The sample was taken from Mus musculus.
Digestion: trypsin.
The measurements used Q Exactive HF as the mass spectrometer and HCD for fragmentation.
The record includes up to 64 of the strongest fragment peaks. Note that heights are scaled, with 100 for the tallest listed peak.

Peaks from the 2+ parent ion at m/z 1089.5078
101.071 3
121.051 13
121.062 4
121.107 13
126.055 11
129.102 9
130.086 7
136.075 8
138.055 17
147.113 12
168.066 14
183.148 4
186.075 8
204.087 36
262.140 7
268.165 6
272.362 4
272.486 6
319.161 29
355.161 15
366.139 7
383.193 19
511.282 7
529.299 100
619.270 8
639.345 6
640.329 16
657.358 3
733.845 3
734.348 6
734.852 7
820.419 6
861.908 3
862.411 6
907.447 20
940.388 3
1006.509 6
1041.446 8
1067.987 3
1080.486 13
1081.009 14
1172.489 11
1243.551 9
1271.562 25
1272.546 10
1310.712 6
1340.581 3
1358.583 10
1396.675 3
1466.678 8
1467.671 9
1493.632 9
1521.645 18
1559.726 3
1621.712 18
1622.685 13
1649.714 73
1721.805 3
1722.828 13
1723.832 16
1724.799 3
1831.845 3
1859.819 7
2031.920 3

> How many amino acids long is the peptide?
19 amino acid residues.

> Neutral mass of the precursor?
2177.001 Da, i.e. (m/z − 1.00728) × 2.

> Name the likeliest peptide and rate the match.
1. ARMMEYGTTMVSYQPLGDK (confident)

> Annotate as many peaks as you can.
101.07 -> imm(Q); 129.10 -> y1-H2O; 130.09 -> y1-NH3; 136.08 -> imm(Y); 147.11 -> y1; 262.14 -> y2; 268.17 -> internal-PLG; 319.16 -> y3; 383.19 -> internal-PLGD; 511.28 -> y5-H2O; 529.30 -> y5; 619.27 -> b5; 639.35 -> y6-H2O; 640.33 -> y6-NH3; 657.36 -> y6; 820.42 -> y7; 907.45 -> y8; 940.39 -> b8; 1006.51 -> y9; 1041.45 -> b9; 1080.49 -> precursor-H2O²⁺; 1081.01 -> precursor-NH3²⁺; 1172.49 -> b10; 1271.56 -> b11; 1340.58 -> b12-H2O; 1358.58 -> b12; 1396.68 -> y13; 1521.65 -> b13; 1559.73 -> y14; 1621.71 -> a14; 1649.71 -> b14; 1831.85 -> a16; 1859.82 -> b16; 2031.92 -> b18

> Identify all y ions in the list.
y1, y2, y3, y5, y6, y7, y8, y9, y13 and y14.

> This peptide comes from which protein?
Glutamate decarboxylase 2 (Gad2, P48320), residues 535 to 553.

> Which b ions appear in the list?
b5, b8, b9, b10, b11, b12, b13, b14, b16 and b18.

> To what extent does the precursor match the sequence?
The computed m/z is 1089.5050; the error is therefore +2.5 ppm.